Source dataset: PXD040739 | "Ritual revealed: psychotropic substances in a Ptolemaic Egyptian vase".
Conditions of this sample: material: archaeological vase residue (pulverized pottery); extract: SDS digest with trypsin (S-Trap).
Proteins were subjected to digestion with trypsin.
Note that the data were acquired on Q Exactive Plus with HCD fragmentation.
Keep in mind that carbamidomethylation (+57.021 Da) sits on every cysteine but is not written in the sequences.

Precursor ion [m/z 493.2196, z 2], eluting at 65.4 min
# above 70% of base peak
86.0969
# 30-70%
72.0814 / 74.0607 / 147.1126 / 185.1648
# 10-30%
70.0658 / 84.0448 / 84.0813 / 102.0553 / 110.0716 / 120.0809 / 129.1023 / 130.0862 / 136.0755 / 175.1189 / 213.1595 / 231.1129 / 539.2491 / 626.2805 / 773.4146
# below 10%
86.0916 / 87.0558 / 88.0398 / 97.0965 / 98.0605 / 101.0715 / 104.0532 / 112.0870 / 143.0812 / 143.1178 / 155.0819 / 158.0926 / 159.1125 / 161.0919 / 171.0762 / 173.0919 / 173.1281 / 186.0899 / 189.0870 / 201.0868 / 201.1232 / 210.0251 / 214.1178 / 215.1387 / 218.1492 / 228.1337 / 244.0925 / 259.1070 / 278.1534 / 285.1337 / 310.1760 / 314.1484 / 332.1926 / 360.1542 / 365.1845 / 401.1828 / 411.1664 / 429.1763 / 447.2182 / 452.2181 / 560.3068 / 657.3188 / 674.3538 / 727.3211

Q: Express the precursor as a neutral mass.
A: 984.425 Da [(m/z − 1.00728) × 2].

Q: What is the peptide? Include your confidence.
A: {"(pyro)-QFTSSSSMK": "near certain"}

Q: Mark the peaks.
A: 74.0607 is immonium T, 147.1126 is y1, 120.0809 is immonium F, 129.1023 is y1-H2O, 84.0813 is immonium K-NH3, 231.1129 is a2, 539.2491 is y5, 130.0862 is y1-NH3, 626.2805 is y6, 84.0448 is a1, 365.1845 is y3, 104.0532 is immonium M, 278.1534 is y2, 452.2181 is y4, 259.1070 is b2, 101.0715 is immonium Q, 360.1542 is b3, 429.1763 is b4-H2O, 727.3211 is y7
Probably co-isolated: LVVNIDNAK, 2+, precursor 493.29. Ions: 213.1595 is b2, 218.1492 is y2, 332.1926 is y3, 447.2182 is y4, 560.3068 is y5, 773.4146 is y7